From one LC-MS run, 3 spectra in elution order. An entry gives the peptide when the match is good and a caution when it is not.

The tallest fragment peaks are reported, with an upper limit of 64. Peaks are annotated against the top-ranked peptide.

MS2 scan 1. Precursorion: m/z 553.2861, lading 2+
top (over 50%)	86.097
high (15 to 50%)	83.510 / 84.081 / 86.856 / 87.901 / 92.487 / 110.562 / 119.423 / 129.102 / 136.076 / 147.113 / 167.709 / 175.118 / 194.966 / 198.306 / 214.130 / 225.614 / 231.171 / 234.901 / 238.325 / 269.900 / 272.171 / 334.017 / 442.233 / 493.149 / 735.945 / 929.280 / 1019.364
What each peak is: none
First choice: no confident match

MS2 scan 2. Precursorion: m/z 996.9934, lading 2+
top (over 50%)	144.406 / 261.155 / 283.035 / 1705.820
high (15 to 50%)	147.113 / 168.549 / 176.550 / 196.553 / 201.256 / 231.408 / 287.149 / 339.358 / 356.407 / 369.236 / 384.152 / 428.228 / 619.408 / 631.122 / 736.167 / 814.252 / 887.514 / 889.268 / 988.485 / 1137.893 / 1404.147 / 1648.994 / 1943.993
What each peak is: none
First choice: no reliable match

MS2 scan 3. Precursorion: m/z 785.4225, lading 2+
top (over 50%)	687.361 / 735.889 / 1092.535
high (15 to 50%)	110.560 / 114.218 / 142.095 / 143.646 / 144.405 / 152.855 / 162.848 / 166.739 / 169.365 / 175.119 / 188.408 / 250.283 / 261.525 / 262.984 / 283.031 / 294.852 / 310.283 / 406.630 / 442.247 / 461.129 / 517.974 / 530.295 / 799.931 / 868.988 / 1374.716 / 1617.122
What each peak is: none
First choice: unassigned

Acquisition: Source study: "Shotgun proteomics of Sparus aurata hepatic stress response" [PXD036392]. Origin (species): Sparus aurata. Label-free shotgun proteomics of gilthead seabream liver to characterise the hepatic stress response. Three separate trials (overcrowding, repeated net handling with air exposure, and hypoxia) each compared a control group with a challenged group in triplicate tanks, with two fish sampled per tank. Sample details: material: liver; trial: hypoxia; time: 48 h. Digestion of the proteins employed trypsin. The experiment used Q Exactive as its mass spectrometer.